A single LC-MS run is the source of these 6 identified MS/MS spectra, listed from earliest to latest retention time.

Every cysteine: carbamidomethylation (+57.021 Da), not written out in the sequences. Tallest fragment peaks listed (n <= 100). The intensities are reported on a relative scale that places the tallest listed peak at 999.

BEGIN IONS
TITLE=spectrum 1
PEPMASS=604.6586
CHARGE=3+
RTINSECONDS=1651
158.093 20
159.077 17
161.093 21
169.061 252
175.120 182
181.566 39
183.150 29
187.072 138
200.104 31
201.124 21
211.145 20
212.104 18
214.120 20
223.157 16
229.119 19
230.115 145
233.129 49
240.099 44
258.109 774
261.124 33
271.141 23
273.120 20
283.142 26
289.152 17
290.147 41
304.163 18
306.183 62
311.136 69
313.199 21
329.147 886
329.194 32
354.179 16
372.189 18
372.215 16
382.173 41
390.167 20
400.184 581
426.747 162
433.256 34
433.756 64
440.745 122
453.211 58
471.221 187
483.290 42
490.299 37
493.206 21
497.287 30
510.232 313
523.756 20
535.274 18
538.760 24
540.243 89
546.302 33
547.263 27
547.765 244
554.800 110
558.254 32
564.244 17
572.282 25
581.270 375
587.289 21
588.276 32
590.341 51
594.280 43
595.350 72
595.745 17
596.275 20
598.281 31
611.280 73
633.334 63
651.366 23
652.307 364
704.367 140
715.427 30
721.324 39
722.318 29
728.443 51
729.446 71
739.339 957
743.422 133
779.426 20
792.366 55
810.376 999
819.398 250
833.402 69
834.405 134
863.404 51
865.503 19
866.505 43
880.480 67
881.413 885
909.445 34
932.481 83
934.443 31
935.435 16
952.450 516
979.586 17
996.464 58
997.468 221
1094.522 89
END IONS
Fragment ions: 175.12: y1, 546.30: y5, 633.33: y6, 704.37: y7, 819.40: y8, 932.48: y9, 535.27: y10^2, 313.20: b3, 743.42: b6, 372.22: b6^2, 880.48: b7, 440.75: b7^2, 497.29: b8^2, 554.80: b9^2, 158.09: y1-NH3, 715.43: a6
Call: GVRPYK[+42.0106]HIDASGSINR [90%]
Intensity explained: 11%

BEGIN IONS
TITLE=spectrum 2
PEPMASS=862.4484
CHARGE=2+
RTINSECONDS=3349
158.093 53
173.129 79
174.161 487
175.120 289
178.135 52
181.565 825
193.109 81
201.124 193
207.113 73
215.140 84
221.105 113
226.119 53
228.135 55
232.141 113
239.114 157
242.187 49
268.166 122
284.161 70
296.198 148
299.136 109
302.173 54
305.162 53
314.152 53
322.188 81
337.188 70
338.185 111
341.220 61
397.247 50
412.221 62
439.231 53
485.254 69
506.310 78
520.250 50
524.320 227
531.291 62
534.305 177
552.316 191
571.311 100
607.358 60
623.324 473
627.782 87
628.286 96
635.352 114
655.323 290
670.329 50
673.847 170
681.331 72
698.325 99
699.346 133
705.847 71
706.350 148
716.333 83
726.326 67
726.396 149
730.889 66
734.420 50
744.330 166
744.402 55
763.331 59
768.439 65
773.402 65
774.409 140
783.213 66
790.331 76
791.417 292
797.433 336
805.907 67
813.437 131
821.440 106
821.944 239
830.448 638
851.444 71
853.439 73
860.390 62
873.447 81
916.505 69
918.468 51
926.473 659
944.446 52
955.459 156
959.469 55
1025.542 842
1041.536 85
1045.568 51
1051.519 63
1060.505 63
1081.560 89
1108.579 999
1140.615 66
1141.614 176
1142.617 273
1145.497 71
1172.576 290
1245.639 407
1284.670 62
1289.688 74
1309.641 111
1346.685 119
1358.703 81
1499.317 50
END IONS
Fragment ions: 175.12: y1, 322.19: y2, 485.25: y3, 726.40: y5, 797.43: y6, 926.47: y7, 1025.54: y8, 1172.58: y9, 1309.64: y10, 655.32: y10^2, 705.85: y11^2, 805.91: y13^2, 201.12: b2, 552.32: b5, 699.35: b6, 158.09: y1-NH3, 305.16: y2-NH3, 1108.58: y9-CH4SO, 1245.64: y10-CH4SO, 623.32: y10-CH4SO^2, 1346.69: y11-CH4SO, 673.85: y11-CH4SO^2, 296.20: b3-H2O, 397.25: b4-H2O, 534.31: b5-H2O, 635.35: b6-CH4SO, 734.42: b7-CH4SO, 1051.52: b10-H2O, 173.13: a2, 524.32: a5, 830.45: p-CH4SO^2, 853.44: p-H2O^2, 284.16: internal SLT-H2O, 302.17: internal SLT, 439.23: internal SLTH
Call: LSLTHM[+15.9949]VEAAK[+42.0106]YFR [99%]
Intensity explained: 53%

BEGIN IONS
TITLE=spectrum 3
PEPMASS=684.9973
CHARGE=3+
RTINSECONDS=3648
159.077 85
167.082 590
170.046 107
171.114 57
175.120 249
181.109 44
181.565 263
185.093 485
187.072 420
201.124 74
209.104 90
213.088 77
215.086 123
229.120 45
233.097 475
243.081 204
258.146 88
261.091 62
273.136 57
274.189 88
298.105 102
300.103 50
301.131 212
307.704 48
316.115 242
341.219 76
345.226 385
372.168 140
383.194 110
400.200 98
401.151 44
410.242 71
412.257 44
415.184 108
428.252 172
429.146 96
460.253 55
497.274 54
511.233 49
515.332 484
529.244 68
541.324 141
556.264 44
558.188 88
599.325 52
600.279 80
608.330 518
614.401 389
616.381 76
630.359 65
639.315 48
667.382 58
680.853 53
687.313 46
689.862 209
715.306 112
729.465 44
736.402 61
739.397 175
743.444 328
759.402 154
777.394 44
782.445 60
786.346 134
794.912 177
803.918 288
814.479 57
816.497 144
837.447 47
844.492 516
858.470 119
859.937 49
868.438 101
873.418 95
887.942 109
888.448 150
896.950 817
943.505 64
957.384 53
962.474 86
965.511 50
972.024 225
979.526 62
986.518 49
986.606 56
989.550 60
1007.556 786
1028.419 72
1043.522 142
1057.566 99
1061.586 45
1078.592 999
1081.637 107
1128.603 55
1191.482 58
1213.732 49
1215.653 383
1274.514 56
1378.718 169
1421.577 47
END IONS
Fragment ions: 175.12: y1, 274.19: y2, 345.23: y3, 515.33: y4, 614.40: y5, 307.70: y5^2, 743.44: y6, 844.49: y7, 1007.56: y8, 1078.59: y9, 1215.65: y10, 608.33: y10^2, 1378.72: y11, 689.86: y11^2, 739.40: y12^2, 803.92: y13^2, 868.44: y14^2, 896.95: y15^2, 962.47: y16^2, 261.09: b2, 989.55: y8-H2O, 599.33: y10-H2O^2, 680.85: y11-H2O^2, 794.91: y13-H2O^2, 887.94: y15-H2O^2, 243.08: b2-H2O, 300.10: b3-H2O, 429.15: b4-H2O, 558.19: b5-H2O, 957.38: b8-H2O, 1028.42: b9-H2O, 1191.48: b10-H2O, 1421.58: b12-H2O, 233.10: a2, 159.08: internal GE-CO, 171.11: internal AV, 181.11: internal HA-CO, 187.07: internal GE, 201.12: internal EV-CO, 209.10: internal HA, 229.12: internal EV, 273.14: internal YH-CO, 298.11: internal GEE-H2O, 301.13: internal YH, 316.12: internal GEE, 341.22: internal VK[+42.0106]A, 372.17: internal YHA, 400.20: internal VYH, 415.18: internal GEEV, 529.24: internal EVYH, 888.45: y15-H2O^2 M+1
Call: EMGEEVYHAYTEVK[+42.0106]AVR [99%]
Intensity explained: 68%

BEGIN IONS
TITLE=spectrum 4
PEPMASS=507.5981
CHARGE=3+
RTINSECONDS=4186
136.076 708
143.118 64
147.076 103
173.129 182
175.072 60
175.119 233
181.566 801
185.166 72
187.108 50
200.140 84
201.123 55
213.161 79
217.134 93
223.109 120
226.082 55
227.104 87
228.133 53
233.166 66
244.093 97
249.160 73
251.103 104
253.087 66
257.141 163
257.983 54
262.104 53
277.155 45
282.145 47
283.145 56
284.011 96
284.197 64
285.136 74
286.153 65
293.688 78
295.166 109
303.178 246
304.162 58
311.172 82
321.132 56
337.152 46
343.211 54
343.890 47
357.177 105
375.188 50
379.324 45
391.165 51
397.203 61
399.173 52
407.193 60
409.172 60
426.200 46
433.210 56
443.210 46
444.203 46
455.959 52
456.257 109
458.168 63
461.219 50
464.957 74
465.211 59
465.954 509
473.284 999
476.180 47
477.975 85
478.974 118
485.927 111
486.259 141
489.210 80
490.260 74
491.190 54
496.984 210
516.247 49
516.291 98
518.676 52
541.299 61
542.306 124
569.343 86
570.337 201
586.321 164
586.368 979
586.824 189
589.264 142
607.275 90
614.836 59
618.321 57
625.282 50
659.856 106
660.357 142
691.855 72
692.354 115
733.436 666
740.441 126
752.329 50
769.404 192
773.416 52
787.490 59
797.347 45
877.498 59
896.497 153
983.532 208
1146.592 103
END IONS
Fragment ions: 175.12: y1, 303.18: y2, 473.28: y3, 586.37: y4, 293.69: y4^2, 733.44: y5, 896.50: y6, 983.53: y7, 1146.59: y8, 175.07: b2, 262.10: b3, 375.19: b4, 625.28: b6, 286.15: y2-NH3, 456.26: y3-NH3, 569.34: y4-NH3, 244.09: b3-H2O, 357.18: b4-H2O, 607.28: b6-H2O, 147.08: a2, 173.13: internal SI-CO, 201.12: internal SI, 223.11: internal YS-CO, 249.16: internal IY-CO, 251.10: internal YS, 277.16: internal IY, 284.20: internal LK[+42.0106], 136.08: imm. Y, 143.12: imm. K(ac)
Call: SSSIYSYFLK[+42.0106]QR [99%]
Intensity explained: 46%

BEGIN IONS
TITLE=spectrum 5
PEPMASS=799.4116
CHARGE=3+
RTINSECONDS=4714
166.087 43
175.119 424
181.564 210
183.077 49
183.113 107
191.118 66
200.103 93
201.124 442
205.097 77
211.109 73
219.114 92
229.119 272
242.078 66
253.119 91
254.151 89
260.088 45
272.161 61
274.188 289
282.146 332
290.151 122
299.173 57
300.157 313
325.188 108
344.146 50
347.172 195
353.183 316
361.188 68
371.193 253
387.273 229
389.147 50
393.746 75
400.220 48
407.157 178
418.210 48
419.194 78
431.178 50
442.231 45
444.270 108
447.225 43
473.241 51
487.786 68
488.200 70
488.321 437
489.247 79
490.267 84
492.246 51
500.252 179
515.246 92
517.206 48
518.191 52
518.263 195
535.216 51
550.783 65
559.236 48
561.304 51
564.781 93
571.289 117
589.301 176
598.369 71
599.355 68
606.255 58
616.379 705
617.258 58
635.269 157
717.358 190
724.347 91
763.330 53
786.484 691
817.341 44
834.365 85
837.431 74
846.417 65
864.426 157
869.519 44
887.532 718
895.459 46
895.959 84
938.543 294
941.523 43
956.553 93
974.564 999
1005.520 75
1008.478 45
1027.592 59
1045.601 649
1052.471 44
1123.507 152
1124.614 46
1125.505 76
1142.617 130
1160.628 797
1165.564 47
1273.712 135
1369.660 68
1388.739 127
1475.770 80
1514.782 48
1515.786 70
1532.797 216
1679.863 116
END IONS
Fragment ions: 175.12: y1, 274.19: y2, 387.27: y3, 488.32: y4, 616.38: y5, 786.48: y6, 393.75: y6^2, 887.53: y7, 444.27: y7^2, 974.56: y8, 487.79: y8^2, 1045.60: y9, 1160.63: y10, 1273.71: y11, 1388.74: y12, 1475.77: y13, 1532.80: y14, 1679.86: y15, 229.12: b2, 300.16: b3, 371.19: b4, 518.26: b5, 589.30: b6, 717.36: b7, 864.43: b8, 1008.48: b10, 1123.51: b11, 598.37: y5-H2O, 599.36: y5-NH3, 869.52: y7-H2O, 956.55: y8-H2O, 1027.59: y9-H2O, 1142.62: y10-H2O, 1514.78: y14-H2O, 895.46: y16-H2O^2, 895.96: y16-NH3^2, 211.11: b2-H2O, 282.15: b3-H2O, 353.18: b4-H2O, 500.25: b5-H2O, 571.29: b6-H2O, 846.42: b8-H2O, 201.12: a2, 272.16: a3, 490.27: a5, 561.30: a6, 191.12: internal AF-CO, 200.10: internal AQ, 205.10: internal FG, 219.11: internal AF, 242.08: internal GSD-H2O, 260.09: internal GSD, 290.15: internal AAF, 299.17: internal K[+42.0106]Q, 344.15: internal DLD, 347.17: internal FAQ, 361.19: internal AAFA, 400.22: internal TK[+42.0106]Q, 407.16: internal FGSD, 418.21: internal AFAQ, 431.18: internal SDLD, 1515.79: y14-H2O M+1
Call: EVAAFAQFGSDLDASTK[+42.0106]QTLVR [99%]
Intensity explained: 81%

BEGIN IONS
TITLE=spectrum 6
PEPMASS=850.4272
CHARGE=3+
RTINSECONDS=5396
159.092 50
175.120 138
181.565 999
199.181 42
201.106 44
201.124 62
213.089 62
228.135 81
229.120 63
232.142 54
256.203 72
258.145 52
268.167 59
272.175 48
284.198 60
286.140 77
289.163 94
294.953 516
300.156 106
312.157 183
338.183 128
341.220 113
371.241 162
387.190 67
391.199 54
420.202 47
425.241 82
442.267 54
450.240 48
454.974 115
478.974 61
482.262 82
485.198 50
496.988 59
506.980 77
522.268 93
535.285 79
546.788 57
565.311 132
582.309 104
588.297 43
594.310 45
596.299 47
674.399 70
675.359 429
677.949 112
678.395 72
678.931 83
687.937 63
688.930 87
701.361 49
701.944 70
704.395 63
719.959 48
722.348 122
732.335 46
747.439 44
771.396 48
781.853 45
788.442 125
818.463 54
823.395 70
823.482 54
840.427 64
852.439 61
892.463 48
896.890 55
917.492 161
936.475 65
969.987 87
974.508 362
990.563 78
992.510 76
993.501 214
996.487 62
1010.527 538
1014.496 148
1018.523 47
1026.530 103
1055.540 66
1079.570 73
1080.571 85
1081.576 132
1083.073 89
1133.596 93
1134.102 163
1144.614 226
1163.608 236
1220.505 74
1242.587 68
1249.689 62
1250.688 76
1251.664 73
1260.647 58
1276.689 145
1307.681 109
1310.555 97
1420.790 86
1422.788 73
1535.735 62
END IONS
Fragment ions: 175.12: y1, 675.36: y6, 338.18: y6^2, 788.44: y7, 917.49: y8, 974.51: y9, 1144.61: y11, 1307.68: y12, 391.20: b3, 1014.50: b8, 1242.59: b10, 996.49: b8-H2O
Call: YGK[+42.0106]SPYLYPMYGLGELPQGFAR [90%]
Intensity explained: 19%

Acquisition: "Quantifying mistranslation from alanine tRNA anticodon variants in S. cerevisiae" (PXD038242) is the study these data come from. The material is from Saccharomyces cerevisiae. Protein digestion was performed with trypsin. Recorded with HCD fragmentation (instrument: Orbitrap Eclipse).